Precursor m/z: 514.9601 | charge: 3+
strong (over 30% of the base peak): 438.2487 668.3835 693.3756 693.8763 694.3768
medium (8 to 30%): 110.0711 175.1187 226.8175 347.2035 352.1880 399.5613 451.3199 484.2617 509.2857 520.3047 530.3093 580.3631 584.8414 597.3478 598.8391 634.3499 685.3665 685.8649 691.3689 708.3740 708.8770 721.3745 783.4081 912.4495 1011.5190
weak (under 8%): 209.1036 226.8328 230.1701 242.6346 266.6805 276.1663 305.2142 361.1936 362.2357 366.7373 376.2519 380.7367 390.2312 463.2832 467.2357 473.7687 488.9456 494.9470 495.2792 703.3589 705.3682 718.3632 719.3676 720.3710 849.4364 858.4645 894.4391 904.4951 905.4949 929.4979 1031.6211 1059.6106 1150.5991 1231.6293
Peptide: [TMTpro]-ARVEDALHATR
Confidence: 99%
Not ruled out: -
Modifications: a TMTpro tag on the N-terminus
Elemental formula: C59[13C]7H112N20[15N]2O20
Calculated monoisotopic mass: 1541.8599 Da
Precursor mass error: -0.9 ppm
Explained intensity: 41%
Observed mass: 1541.858 Da
Marked peaks: imm H = 110.0711, y(1) = 175.1187, internal HA = 209.1036, y(4)^2 = 242.6346, b(2)^2 = 266.6805, y(2) = 276.1663, intact tag = 305.2142, y(3) = 347.2035, b(1) = 376.2519, b(4)^2 = 380.7367, b(5)^2 = 438.2487, y(4)-17 = 467.2357, b(6)^2 = 473.7687, y(4) = 484.2617, parent-17^3 = 509.2857, b(7)^2 = 530.3093, y(5) = 597.3478, b(8)^2 = 598.8391, y(6) = 668.3835, y(7) = 783.4081, b(5)-17 = 858.4645, y(8)-18 = 894.4391, y(8) = 912.4495, b(6)-17 = 929.4979, y(9) = 1011.5190, a(7) = 1031.6211, b(7) = 1059.6106, y(10)-17 = 1150.5991

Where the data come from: Digest: trypsin. Source instrument: Orbitrap Fusion Lumos.